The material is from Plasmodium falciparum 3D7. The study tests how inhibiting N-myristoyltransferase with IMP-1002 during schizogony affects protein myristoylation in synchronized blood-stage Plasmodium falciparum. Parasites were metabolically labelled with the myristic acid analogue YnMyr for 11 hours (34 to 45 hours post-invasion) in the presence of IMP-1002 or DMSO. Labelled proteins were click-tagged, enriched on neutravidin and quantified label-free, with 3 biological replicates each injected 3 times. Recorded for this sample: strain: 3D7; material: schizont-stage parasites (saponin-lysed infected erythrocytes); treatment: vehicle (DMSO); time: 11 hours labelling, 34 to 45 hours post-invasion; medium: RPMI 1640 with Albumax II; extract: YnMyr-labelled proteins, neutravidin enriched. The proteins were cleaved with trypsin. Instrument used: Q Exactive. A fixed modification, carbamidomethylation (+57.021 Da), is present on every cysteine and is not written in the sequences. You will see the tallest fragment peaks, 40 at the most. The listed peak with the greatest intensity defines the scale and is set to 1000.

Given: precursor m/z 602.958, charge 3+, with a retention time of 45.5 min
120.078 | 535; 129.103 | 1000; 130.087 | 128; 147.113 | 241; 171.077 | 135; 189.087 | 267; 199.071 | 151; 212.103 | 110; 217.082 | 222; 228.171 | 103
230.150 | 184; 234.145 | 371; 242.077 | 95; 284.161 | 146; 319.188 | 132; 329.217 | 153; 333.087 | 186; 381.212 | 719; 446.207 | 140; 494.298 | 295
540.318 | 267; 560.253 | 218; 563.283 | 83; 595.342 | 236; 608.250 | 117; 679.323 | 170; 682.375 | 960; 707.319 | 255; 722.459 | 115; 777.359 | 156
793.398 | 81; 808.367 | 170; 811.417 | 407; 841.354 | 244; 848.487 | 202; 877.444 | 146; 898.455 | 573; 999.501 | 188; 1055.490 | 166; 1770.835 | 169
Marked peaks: y1 = 147.11, y2 = 234.15, y3 = 381.21, y4 = 494.30, y5 = 595.34, y6 = 682.38, y7 = 811.42, y8 = 898.46, y9 = 999.50, b2 = 228.17, b5 = 560.25, b6 = 707.32, b7 = 808.37, y1-H2O = 129.10, y1-NH3 = 130.09, y7-H2O = 793.40, b8-H2O^2 = 446.21, a6 = 679.32, internal TS-H2O = 171.08, internal TS = 189.09, internal SE-H2O = 199.07, internal SE = 217.08, internal GCD = 333.09, Imm-F = 120.08
ID: VKGCDFTTSESTIFSK [99%]
Mods: only the fixed ones; Elemental formula: C78H123N19O28S; Calculated mass: 1805.8506 Da; Bond coverage: 12 of 15; Protein: Merozoite surface protein P12 (PF12, C6KSX0); Location: 176-191; Species: Plasmodium falciparum; Neutral mass: 1805.852 Da